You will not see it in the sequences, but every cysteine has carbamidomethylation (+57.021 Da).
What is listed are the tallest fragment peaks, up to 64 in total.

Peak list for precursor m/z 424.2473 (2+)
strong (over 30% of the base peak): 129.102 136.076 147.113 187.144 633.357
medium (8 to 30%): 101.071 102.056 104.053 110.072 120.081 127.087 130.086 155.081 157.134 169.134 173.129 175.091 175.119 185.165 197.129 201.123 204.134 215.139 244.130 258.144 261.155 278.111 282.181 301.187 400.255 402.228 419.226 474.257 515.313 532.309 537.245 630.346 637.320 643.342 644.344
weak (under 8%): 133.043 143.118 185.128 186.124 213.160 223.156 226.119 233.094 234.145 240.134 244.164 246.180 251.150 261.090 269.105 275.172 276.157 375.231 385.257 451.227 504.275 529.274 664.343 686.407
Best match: TITIGSAGK [0.65]; alternatively TLTIGSAGK [0.35]
Observed mass: 846.480 Da
Annotated peaks under the best match: 147.11 y(1) | 204.13 y(2) | 275.17 y(3) | 419.23 y(5) | 532.31 y(6) | 633.36 y(7) | 215.14 b(2) | 129.10 y(1)-18 | 130.09 y(1)-17 | 186.12 y(2)-18 | 258.14 y(3)-17 | 197.13 b(2)-18 | 187.14 a(2)

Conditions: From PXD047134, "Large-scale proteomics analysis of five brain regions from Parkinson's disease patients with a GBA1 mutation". The sample originates from Homo sapiens. Non-targeted proteomics of post-mortem brain tissue from Parkinson's disease patients with a GBA1 mutation, idiopathic Parkinson's disease patients and matched controls. The study asks how protein levels and pathways differ between these groups across five brain regions. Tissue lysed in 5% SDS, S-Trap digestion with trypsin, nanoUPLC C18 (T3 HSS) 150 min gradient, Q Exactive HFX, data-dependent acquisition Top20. Sample conditions: material: brain tissue; clinical group: idiopathic Parkinson's disease. The proteins had been digested by trypsin. These are HCD spectra.